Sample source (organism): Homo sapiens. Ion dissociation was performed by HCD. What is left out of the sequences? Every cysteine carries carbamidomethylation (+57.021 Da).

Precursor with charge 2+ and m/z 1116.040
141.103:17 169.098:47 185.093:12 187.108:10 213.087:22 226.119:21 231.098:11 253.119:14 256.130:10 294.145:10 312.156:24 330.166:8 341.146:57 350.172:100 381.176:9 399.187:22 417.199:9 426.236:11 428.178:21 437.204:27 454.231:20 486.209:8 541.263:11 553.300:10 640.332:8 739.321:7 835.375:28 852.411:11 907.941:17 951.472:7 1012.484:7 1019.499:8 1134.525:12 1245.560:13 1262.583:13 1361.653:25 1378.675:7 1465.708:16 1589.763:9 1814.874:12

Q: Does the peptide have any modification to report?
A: No, nothing to report.

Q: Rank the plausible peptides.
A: ETVSPQDIVQDAIHNFSPAY
Chance of being right: 0.99

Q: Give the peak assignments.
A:
mz,ion
253.119,y2
350.172,y3
437.204,y4
835.375,y7
1019.499,y9
1134.525,y10
1262.583,y11
1361.653,y12
1589.763,y14
1814.874,y16
907.941,y16++
231.098,b2
330.166,b3
417.199,b4
1245.560,y11-NH3
213.087,b2-H2O
312.156,b3-H2O
399.187,b4-H2O
739.321,b7-H2O
852.411,b8-H2O
141.103,internal PA-CO
169.098,internal PA
185.093,internal SP
187.108,internal VS
226.119,internal PQ
256.130,internal SPA
341.146,internal PQD
428.178,internal SPQD
454.231,internal PQDI
486.209,internal HNFS
553.300,internal PQDIV